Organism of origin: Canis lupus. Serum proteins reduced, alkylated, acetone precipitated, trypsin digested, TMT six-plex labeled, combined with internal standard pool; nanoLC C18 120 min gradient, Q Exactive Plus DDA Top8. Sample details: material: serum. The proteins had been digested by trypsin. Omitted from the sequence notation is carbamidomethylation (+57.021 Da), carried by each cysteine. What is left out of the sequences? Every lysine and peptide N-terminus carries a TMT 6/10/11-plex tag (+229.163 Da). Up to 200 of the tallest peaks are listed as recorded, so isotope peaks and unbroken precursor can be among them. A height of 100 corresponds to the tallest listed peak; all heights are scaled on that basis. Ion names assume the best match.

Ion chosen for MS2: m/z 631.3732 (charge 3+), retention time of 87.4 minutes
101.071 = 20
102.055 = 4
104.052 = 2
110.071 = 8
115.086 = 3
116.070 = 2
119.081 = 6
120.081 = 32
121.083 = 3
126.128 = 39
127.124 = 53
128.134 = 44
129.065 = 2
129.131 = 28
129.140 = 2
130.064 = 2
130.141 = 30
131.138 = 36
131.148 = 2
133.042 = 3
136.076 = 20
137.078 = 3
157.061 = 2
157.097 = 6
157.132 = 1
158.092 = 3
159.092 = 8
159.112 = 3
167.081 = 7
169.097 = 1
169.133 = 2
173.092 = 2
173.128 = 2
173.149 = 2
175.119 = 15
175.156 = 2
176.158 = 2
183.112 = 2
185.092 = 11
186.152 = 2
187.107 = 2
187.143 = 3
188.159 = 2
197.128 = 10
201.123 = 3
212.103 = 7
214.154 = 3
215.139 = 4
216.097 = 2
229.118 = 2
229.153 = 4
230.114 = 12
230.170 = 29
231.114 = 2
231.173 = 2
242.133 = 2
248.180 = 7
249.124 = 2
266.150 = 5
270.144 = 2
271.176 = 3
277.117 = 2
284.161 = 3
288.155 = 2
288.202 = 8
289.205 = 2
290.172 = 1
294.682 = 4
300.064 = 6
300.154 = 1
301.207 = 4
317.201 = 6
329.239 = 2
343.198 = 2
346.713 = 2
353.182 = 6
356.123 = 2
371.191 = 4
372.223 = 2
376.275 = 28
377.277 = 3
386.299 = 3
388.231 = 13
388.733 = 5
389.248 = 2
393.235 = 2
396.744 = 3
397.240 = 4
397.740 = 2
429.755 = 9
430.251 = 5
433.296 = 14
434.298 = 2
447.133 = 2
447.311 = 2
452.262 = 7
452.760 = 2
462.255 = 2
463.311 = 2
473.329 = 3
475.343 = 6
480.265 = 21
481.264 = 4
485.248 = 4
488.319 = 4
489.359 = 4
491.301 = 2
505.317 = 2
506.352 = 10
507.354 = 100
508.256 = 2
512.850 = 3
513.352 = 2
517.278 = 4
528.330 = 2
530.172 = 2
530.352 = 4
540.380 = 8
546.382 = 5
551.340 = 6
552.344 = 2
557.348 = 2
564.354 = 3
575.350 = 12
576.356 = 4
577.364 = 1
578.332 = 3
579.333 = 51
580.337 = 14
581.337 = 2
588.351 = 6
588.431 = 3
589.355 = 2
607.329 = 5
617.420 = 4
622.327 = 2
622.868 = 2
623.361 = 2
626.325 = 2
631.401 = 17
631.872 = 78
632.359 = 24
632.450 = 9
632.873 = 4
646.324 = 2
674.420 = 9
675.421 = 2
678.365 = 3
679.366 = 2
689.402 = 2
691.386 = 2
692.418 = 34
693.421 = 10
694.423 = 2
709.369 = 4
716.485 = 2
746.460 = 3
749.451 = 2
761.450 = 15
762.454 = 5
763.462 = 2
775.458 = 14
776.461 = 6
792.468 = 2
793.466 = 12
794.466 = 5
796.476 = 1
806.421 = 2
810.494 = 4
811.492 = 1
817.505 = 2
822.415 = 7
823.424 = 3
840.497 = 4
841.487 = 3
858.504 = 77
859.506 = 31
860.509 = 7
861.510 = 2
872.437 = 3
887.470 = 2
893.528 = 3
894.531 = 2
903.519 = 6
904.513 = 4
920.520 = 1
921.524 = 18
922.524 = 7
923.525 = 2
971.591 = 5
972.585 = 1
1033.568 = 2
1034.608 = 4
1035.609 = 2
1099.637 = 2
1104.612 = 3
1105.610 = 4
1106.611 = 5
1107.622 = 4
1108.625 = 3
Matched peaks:
y1+ 175.12
y2+ 288.20
y3+ 389.25
y4+ 488.32
y5+ 575.35
y6+ 674.42
y7+ 761.45
y8+ 858.50
y8++ 429.76
y9+ 971.59
y10+ 1099.64
b1+ 317.20
b2+ 480.27
b3+ 579.33
b4+ 692.42
b5+ 793.47
b6+ 921.52
b7+ 1034.61
y1-NH3+ 158.09
y2-NH3+ 271.18
y3-NH3+ 372.22
y8-H2O+ 840.50
b2-H2O+ 462.26
b5-H2O+ 775.46
b6-H2O+ 903.52
a3+ 551.34
a6+ 893.53
internal PS-CO 157.10
internal SV-CO 159.11
internal PS-H2O 167.08
internal SV-H2O 169.10
internal VT-CO 173.13
internal VT-H2O 183.11
internal PS 185.09
internal SV 187.11
internal LT-CO 187.14
internal LT-H2O 197.13
internal VT 201.12
internal TQ-H2O 212.10
internal LT 215.14
internal TQ 230.11
internal PSV-H2O 266.15
internal SVT-H2O 270.14
internal PSV 284.16
internal SVT 288.16
internal LTQ 343.20
internal PSVS 371.19
Imm-Q 101.07
Imm-Y 136.08
intact tag 230.17
reporter ion 126.13
reporter ion 127.12
reporter ion 128.13
reporter ion 129.13
reporter ion 129.14
reporter ion 130.14
reporter ion 131.14
reporter ion 131.15
Imm-Y M+1 137.08
intact tag M+1 231.17
y2+ M+1 289.21
b2+ M+1 481.26
a3+ M+1 552.34
y5+ M+1 576.36
y5+ M+2 577.36
b3+ M+1 580.34
b3+ M+2 581.34
y6+ M+1 675.42
b4+ M+1 693.42
b4+ M+2 694.42
y7+ M+1 762.45
y7+ M+2 763.46
b5-H2O+ M+1 776.46
b5+ M+1 794.47
y8+ M+1 859.51
y8+ M+2 860.51
y8+ M+3 861.51
a6+ M+1 894.53
b6+ M+1 922.52
b6+ M+2 923.53
b7+ M+1 1035.61
Match: SYVLTQLPSVSVTLR (99%)
PTMs: only the fixed ones
Mass error: -0.2 ppm
Matched intensity: 57%
Bonds covered: 14 of 14
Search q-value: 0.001
Observed mass: 1891.098 Da
Peptide ends: one end was not made by the enzyme